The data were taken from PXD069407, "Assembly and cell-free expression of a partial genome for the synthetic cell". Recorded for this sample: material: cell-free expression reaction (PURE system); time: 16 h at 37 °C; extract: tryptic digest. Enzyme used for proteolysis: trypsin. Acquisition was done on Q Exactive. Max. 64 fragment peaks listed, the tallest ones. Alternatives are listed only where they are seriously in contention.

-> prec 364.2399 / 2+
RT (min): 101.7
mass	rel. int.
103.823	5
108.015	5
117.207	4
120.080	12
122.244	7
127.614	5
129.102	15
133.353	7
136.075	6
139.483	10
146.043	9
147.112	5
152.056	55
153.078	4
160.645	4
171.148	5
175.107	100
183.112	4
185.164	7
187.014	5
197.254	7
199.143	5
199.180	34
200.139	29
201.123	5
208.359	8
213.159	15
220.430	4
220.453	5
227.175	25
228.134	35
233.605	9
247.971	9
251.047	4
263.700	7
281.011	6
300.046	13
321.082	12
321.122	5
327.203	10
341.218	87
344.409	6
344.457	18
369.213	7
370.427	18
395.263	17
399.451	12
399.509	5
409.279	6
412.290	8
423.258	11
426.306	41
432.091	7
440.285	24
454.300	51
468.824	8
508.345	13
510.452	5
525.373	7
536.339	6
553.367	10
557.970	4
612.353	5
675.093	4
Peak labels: 175.107 -> y2, 227.175 -> b2, 341.218 -> b3, 454.300 -> b4, 553.367 -> b5, 536.339 -> b5-NH3, 199.180 -> a2, 426.306 -> a4, 525.373 -> a5, 327.203 -> internal NLV, 440.285 -> internal LNLV
Peptide matches: {"LLNLVVG": "80%"}